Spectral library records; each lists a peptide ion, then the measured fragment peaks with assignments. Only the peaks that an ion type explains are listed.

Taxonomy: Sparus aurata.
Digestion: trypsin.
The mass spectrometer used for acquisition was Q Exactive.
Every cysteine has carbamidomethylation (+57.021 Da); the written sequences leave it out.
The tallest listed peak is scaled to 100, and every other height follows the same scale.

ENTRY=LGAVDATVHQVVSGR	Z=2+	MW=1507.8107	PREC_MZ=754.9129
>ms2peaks
- 171.11;26 "b2"
- 242.15;63 "b3"
- 319.17;25 "y3"
- 517.31;31 "y5"
- 645.36;41 "y6"
- 782.42;100 "y7"
- 881.49;34 "y8"
- 982.54;32 "y9"
- 1053.57;47 "y10"
- 1168.60;89 "y11"
Certainty: secure

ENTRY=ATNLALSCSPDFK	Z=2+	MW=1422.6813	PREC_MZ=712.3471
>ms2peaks
- 129.10;58 "y1-H2O"
- 155.08;40 "b2-H2O"
- 173.09;41 "b2"
- 269.12;59 "b3-H2O"
- 287.13;68 "b3"
- 294.18;55 "y2"
- 506.26;95 "y4"
- 593.29;47 "y5"
- 840.36;72 "y7"
- 953.43;100 "y8"
- 1024.48;69 "y9"
Certainty: secure

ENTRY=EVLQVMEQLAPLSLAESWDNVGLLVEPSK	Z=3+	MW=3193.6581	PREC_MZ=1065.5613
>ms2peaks
- 234.14;18 "y2"
- 242.15;15 "int. LQ"
- 331.20;100 "y3"
- 442.23;64 "y4-H2O"
- 460.24;48 "y4"
- 470.26;15 "b4"
- 482.29;14 "int. PLSLA"
- 551.32;17 "b5-H2O"
- 559.31;20 "y5"
- 569.33;18 "b5"
- 611.34;16 "int. PLSLAE"
- 672.39;26 "y6"
- 842.49;40 "y8"
- 957.47;12 "b8"
- 1055.61;15 "y10"
- 1070.55;25 "b9"
- 1141.59;37 "b10"
- 1170.63;31 "y11"
- 1356.71;13 "y12"
- 1443.75;11 "y13"
- 1444.74;18 "y13 isotope"
- 1643.83;11 "y15"
Certainty: secure